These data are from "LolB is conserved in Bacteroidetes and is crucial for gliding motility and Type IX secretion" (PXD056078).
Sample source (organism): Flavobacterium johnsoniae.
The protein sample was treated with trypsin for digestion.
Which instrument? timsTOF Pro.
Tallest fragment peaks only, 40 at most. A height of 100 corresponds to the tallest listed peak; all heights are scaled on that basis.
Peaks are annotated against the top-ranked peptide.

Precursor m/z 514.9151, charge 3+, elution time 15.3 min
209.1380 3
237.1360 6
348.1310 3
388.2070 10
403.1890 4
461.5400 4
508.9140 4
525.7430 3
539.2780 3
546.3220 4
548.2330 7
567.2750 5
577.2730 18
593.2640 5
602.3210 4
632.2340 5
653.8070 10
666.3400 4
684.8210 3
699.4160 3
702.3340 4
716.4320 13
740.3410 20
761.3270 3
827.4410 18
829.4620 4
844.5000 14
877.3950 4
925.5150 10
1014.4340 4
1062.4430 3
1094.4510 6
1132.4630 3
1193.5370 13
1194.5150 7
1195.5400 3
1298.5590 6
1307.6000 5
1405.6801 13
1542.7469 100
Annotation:
577.2730  y6
740.3410  y7 +Y
877.3950  y8 +H
1094.4510  y10 +C[Carbamidomethyl]G
1193.5370  y11 +V
653.8070  y12++ +I
1405.6801  y13 +V
237.1360  b2 +HV
666.3400  b6
209.1380  a2
508.9140  parent-H2O+++
Sequence: HVIVC[Carbamidomethyl]GHYGC[Carbamidomethyl]GGVK (confident, 99%)
Modifications: carbamidomethylation on C5 and carbamidomethylation on C10
Chemical formula: C66H103N21O18S2
Theoretical neutral mass: 1541.7231 Da
Bonds covered: 7 of 13
Neutral mass: 1541.723 Da
Order not shown by the fragments: C5-G6, G9-K14